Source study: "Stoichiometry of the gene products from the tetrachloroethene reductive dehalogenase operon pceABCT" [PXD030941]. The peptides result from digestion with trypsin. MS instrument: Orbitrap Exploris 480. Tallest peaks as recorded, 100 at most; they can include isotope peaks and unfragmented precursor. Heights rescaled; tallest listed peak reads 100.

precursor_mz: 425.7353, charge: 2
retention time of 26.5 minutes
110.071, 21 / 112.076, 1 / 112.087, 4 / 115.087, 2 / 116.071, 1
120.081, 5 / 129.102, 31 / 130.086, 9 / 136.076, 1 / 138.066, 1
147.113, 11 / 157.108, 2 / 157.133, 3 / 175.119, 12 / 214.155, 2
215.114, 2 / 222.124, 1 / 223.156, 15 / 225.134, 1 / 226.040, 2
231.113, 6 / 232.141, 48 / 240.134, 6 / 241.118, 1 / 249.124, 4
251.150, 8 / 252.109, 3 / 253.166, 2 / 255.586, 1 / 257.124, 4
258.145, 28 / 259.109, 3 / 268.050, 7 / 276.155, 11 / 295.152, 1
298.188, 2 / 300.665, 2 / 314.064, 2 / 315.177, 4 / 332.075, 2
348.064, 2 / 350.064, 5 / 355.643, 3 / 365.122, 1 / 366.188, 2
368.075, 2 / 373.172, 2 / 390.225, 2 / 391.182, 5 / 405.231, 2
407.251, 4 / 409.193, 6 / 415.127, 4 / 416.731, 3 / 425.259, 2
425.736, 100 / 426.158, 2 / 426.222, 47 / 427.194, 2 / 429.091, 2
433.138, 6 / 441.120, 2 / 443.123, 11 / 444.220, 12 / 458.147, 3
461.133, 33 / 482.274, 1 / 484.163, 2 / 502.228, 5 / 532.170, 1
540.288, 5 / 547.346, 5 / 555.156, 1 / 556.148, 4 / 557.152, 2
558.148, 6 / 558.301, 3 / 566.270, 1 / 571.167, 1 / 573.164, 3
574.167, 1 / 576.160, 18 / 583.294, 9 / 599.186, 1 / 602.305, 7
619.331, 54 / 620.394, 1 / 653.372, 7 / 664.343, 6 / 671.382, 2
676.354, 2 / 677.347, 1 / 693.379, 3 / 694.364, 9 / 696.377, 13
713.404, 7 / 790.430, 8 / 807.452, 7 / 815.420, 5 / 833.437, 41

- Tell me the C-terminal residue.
  R, that is, arginine.

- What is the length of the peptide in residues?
  The peptide has 7 residues.

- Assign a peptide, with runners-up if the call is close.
  - HIRPDGR | 0.95

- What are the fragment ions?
  425.736 p 2+, 619.331 b5, 232.141 y2, 110.071 imm H, 223.156 a2, 696.377 y6-NH3, 444.220 y4, 175.119 y1, 583.294 y5-NH3, 251.150 b2, 713.404 y6, 602.305 b5-NH3, 112.087 imm R-NH3, 407.251 b3, 416.731 p-H2O 2+, 390.225 b3-NH3, 215.114 y2-NH3, 676.354 b6, 157.108 y1-H2O, 300.665 y5 2+, 482.274 internal IRPD